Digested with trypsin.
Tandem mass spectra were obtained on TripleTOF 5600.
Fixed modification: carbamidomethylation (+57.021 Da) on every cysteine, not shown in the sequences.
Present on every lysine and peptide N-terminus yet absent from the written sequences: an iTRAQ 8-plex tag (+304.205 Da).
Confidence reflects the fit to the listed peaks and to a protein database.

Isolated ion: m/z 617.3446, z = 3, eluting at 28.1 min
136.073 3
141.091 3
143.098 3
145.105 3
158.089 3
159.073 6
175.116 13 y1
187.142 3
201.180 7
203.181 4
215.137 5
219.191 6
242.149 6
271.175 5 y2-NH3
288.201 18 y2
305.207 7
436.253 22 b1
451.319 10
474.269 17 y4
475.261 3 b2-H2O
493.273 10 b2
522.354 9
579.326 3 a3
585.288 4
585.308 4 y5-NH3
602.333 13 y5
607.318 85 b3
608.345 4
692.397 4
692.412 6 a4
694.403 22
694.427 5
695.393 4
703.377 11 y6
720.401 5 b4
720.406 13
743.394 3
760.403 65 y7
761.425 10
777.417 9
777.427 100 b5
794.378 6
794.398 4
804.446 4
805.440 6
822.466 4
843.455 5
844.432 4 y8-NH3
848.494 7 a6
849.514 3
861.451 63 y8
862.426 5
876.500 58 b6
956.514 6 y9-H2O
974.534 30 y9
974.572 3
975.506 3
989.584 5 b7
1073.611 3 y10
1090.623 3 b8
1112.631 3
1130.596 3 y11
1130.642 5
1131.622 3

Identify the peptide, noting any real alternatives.
MGNIGVLTGTQGEIR
Assignment confidence: 0.99
Lower-ranked matches: none found

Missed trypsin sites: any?
None were missed.

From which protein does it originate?
peroxidase (Ahy_A04g020868, A0A445DIV1), residues 309 to 323.

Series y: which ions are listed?
y1, y2, y4, y5, y6, y7, y8, y9, y10 and y11.